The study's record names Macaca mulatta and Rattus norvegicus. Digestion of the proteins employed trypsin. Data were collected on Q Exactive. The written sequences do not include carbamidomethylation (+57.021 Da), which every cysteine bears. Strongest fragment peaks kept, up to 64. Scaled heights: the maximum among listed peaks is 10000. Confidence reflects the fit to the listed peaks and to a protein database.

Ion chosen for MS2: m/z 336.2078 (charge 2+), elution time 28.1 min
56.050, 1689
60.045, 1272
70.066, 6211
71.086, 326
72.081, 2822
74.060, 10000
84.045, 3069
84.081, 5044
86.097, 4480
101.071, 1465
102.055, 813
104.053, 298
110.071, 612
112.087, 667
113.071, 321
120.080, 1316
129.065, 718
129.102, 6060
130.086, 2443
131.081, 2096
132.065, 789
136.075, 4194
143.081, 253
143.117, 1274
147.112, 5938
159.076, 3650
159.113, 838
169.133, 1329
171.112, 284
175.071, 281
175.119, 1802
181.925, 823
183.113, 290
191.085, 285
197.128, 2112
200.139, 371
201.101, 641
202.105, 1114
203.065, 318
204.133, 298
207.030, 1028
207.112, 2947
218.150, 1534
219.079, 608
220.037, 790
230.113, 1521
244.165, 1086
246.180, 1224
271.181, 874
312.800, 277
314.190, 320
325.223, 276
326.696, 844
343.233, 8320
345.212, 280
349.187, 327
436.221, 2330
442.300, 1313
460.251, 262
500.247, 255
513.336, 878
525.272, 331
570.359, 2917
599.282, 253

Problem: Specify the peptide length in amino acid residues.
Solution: It has 7 residues.

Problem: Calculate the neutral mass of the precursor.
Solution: The expression (m/z − 1.00728) × 2 evaluates to 670.401 Da.

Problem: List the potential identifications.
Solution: TGAVPVK
Probability: 99%
Also possible: none in contention

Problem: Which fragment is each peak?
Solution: imm P 70.07, imm V 72.08, a1 74.06, imm K-17 84.08, int(GA-28) 101.07, int(GA) 129.07, y1-18 129.10, y1-17 130.09, a2 131.08, int(AV-28) 143.12, y1 147.11, b2 159.08, int(VP-28) 169.13, int(AV) 171.11, int(VP) 197.13, b3 230.11, y2 246.18, y3-18 325.22, y3 343.23, y4 442.30, y5 513.34, y6 570.36